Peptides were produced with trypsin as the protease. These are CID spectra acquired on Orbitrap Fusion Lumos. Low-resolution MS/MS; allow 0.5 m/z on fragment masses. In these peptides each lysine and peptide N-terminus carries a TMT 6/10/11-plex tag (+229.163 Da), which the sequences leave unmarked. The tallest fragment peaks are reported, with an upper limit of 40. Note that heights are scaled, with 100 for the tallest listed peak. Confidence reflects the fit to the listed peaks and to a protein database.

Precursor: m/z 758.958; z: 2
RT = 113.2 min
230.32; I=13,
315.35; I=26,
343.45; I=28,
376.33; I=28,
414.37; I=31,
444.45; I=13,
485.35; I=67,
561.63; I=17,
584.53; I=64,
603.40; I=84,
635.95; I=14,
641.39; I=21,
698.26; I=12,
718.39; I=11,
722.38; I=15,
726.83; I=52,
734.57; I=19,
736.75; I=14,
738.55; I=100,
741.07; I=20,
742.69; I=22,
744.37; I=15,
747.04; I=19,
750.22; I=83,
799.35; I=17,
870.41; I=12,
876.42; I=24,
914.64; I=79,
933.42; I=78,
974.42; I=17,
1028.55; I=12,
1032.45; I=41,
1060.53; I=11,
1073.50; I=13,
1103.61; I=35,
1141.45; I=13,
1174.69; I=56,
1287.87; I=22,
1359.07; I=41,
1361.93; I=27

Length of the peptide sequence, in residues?
It contains 11 residues.

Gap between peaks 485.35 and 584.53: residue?
The gap is 99.18, which matches valine (V), residue mass 99.07.

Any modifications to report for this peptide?
Modifications to report: none.

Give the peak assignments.
376.33: y1, 603.40: y3, 718.39: y4, 876.42: y6, 933.42: y7, 1032.45: y8, 1103.61: y9, 1174.69: y10, 343.45: b1, 414.37: b2, 485.35: b3, 584.53: b4, 641.39: b5, 698.26: b6, 799.35: b7, 914.64: b8, 1028.55: b9, 1141.45: b10, 315.35: a1, 750.22: prec-H2O++

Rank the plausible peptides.
1) IAAVGGTDNLK: 0.99

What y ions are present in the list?
y1, y3, y4, y6, y7, y8, y9 and y10.

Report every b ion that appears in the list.
b1, b2, b3, b4, b5, b6, b7, b8, b9 and b10.